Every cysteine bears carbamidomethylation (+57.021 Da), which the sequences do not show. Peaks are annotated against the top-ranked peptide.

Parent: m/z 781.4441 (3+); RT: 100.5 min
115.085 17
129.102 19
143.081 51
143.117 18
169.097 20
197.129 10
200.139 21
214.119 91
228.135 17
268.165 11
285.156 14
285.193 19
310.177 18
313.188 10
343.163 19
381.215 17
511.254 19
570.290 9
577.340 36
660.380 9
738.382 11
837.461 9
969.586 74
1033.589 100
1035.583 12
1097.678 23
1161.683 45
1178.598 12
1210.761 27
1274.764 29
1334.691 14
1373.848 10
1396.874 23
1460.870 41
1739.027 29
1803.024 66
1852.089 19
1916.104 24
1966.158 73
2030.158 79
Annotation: 115.085: a(2) | 129.102: y(1)-H2O | 143.081: b(2) | 197.129: internal PV | 200.139: internal NI-CO | 214.119: b(3) | 228.135: internal NI | 268.165: internal PVA | 285.156: internal AVN | 285.193: a(4) | 310.177: y(2) | 313.188: b(4) | 343.163: internal NID | 381.215: y(3) | 577.340: y(5) | 660.380: y(6)-CH4SO | 837.461: y(7) | 969.586: y(9)-CH4SO | 1033.589: y(9) | 1097.678: y(10)-CH4SO | 1161.683: y(10) | 1210.761: y(11)-CH4SO | 1274.764: y(11) | 1373.848: y(12) | 1396.874: y(13)-CH4SO | 1460.870: y(13) | 1739.027: y(16)-CH4SO | 1803.024: y(16) | 1916.104: y(17) | 1966.158: y(18)-CH4SO | 2030.158: y(18)
First choice: AAAVNIDNLSVIKPVIM[Oxidation]PVAYK (near certain, 99%)
Monoisotopic mass: 2341.3079 Da; Error: +1.1 ppm; Explained intensity: 88%; Cleavages seen: 14 of 21; Neutral mass: 2341.310 Da; Termini: one end was not made by the enzyme; Order not shown by the fragments: D7-L9, P14-V15, I16-M17, P18-V19, Y21-K22

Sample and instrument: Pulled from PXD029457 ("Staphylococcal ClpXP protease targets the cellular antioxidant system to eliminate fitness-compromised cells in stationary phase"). The specimen is from Staphylococcus aureus. The study asks how Staphylococcus aureus maintains population fitness in stationary phase after growth with excess glucose, proposing that acetate-induced protein damage triggers ClpXP-dependent cell death by degrading antioxidant capacity. Proteomes of a clpP mutant and wild type were compared in stationary phase, with three biological replicates per group. enzyme=trypsin. Instrument = Orbitrap Fusion Lumos.